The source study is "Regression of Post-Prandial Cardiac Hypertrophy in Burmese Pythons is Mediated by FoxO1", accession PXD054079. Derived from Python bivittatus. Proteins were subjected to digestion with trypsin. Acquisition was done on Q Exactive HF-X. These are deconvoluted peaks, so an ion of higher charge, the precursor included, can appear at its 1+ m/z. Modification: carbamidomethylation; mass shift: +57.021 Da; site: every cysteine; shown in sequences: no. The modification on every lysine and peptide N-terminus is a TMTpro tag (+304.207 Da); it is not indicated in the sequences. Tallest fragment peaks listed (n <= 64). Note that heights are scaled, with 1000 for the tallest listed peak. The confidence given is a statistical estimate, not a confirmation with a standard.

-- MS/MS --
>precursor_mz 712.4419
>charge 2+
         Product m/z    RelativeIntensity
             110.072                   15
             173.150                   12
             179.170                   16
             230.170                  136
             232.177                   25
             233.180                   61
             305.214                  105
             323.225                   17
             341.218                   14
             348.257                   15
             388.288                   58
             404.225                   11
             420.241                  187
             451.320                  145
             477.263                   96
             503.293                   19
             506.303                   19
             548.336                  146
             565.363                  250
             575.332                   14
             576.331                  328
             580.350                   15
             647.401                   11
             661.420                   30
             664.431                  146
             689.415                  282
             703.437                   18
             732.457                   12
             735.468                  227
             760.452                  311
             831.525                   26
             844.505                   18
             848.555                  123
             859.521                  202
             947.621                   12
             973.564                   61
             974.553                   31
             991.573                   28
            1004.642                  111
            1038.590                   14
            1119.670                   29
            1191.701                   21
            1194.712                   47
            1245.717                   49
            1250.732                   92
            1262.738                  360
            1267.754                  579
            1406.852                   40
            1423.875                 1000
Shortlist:
1. DGVIAVNK (99%)
Calculated mass: 1422.8692 Da | Share of listed intensity explained: 69% | Cleavages seen: 7 of 7 | From protein: Nidogen-2 (NID2, A0A9F2WB29) | Taxon: Python bivittatus | Neutral mass: 1422.869 Da
Ion assignments:
* 305.214 = cleaved tag
* 341.218 = int(GVIA)
* 420.241 = b1
* 451.320 = y1
* 477.263 = b2
* 548.336 = a3
* 565.363 = y2
* 576.331 = b3
* 647.401 = y3-NH3
* 661.420 = a4
* 664.431 = y3
* 689.415 = b4
* 703.437 = precursor-H2O++
* 732.457 = a5
* 735.468 = y4
* 760.452 = b5
* 831.525 = y5-NH3
* 848.555 = y5
* 859.521 = b6
* 947.621 = y6
* 973.564 = b7
* 974.553 = b7 M+1
* 1004.642 = y7
* 1423.875 = precursor